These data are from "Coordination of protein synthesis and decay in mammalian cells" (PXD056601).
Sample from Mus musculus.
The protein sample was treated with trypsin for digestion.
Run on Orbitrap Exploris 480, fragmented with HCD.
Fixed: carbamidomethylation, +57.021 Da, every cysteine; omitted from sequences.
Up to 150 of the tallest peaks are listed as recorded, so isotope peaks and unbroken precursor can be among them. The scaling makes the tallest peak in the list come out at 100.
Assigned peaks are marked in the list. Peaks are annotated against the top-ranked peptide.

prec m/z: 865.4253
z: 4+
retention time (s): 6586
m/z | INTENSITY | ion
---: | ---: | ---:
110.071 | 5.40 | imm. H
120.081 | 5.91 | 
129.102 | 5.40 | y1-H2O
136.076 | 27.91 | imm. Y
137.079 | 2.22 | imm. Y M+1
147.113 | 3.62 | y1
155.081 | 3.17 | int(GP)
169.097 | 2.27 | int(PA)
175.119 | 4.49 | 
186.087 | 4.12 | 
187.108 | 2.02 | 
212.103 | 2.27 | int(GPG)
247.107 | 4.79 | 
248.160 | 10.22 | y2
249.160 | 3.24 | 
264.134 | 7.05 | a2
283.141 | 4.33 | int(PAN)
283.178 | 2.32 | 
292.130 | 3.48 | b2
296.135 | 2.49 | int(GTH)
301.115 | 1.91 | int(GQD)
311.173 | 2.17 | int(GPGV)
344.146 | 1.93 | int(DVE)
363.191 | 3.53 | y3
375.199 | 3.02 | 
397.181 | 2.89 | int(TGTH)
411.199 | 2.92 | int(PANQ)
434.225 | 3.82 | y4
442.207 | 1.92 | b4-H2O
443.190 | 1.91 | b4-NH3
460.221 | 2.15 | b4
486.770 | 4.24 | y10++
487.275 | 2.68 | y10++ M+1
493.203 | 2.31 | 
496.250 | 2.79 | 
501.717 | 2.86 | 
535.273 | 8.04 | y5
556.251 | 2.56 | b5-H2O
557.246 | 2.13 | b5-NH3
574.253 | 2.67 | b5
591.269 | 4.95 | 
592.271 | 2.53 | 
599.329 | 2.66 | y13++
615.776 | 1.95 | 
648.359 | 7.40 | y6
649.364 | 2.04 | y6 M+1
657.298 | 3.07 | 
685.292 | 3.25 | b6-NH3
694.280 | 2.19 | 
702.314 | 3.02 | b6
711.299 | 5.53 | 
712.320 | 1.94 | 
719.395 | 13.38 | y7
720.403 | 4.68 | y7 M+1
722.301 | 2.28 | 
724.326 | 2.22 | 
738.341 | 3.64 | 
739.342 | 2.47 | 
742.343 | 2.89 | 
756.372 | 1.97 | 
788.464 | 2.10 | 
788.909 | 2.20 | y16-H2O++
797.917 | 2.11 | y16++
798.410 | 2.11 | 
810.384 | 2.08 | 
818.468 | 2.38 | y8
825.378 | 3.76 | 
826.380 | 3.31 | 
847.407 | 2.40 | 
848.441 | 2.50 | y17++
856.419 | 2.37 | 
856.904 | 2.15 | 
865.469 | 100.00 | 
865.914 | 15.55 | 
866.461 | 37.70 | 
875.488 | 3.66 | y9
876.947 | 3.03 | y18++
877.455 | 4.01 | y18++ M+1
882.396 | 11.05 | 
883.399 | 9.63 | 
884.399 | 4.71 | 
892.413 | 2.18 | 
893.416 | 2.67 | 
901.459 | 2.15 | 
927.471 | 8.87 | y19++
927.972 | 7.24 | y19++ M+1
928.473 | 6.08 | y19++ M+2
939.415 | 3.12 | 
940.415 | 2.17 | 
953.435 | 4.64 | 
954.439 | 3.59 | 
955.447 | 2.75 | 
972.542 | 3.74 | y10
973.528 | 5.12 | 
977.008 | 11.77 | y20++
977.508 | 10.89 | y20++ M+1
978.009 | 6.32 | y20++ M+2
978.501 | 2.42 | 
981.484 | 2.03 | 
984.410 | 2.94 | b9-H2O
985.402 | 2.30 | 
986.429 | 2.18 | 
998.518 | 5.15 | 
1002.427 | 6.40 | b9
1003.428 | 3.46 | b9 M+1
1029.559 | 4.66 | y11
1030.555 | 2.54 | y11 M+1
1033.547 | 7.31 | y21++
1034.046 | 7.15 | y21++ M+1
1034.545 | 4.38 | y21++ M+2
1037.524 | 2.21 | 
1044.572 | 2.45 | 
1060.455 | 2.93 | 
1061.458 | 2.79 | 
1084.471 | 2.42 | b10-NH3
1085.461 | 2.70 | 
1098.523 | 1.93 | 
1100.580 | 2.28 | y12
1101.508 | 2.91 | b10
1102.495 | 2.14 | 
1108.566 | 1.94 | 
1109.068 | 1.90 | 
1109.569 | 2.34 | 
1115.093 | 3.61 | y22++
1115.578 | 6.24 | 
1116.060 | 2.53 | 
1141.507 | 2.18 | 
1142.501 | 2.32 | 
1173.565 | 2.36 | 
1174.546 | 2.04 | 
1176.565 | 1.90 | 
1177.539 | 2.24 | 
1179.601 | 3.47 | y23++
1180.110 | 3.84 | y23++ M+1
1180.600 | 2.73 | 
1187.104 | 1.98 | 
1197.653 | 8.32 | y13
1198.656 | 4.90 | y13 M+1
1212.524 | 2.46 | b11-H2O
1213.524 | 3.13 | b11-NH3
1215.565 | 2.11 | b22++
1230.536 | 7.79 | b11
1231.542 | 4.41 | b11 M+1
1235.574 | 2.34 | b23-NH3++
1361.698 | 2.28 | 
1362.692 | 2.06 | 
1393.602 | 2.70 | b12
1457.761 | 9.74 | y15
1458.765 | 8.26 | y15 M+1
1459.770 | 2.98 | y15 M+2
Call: QYPANQGQDVEYLVTGTHPYPAGPGVALTADTK
P(correct): 0.99
Precursor error: -2.0 ppm
Intensity explained: 49%
Bond coverage: 27 of 32
Species: Mus musculus
Neutral mass: 3457.672 Da
Likely interfering peptide: ANLEAFTADKDIAITSDKPAAAVGMAGSFTDAER, charge 4, m/z 864.43; its peaks: 175.119 [y1], 186.087 [b2], 375.199 [y3], 738.341 [y6], 825.378 [y7], 882.396 [y8], 953.435 [y9]